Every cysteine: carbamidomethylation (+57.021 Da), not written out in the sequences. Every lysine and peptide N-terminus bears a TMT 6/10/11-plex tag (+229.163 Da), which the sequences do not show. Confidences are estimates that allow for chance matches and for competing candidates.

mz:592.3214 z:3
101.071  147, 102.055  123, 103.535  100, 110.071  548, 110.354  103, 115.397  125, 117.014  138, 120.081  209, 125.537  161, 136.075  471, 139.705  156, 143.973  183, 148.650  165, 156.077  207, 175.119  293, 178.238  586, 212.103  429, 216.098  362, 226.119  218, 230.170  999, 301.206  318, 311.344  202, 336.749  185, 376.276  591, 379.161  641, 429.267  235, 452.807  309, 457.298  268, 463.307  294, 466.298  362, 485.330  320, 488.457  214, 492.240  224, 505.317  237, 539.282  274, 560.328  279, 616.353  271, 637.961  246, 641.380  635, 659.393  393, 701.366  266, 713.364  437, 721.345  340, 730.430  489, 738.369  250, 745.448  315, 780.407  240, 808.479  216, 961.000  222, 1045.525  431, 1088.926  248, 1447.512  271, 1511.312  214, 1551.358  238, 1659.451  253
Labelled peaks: 175.12 y1 +R | 492.24 y4 +ETS | 721.35 y6 +QT | 1045.53 y9 +PNL | 301.21 b1 +A | 485.33 b3 +LA | 659.39 b5 +SS | 730.43 b6 +A | 641.38 b5-H2O | 101.07 imm Q | 102.06 imm E | 230.17 cleaved tag
First choice: ALASSAPNLQTETSR [99%]
Modifications: only the fixed ones
Precursor mass error: -0.0 ppm
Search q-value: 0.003
Protein: Prominin 2 (PROM2, A0ABI7XZV1)
Residues: 692-706
Organism: Felis catus
Precursor neutral mass: 1773.942 Da
Order not fixed by the main ion series: L2-A3, P7-L9, Q10-T11, E12-S14

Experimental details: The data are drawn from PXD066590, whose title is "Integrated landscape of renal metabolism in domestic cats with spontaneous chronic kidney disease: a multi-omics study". The specimen is from Felis catus. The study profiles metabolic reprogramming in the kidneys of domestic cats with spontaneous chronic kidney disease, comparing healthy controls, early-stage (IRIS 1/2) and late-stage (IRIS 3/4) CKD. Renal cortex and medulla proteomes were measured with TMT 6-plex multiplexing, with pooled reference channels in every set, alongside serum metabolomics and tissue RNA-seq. Sample details: material: kidney medulla. The proteins were cleaved with trypsin. The instrument was Orbitrap Fusion Lumos.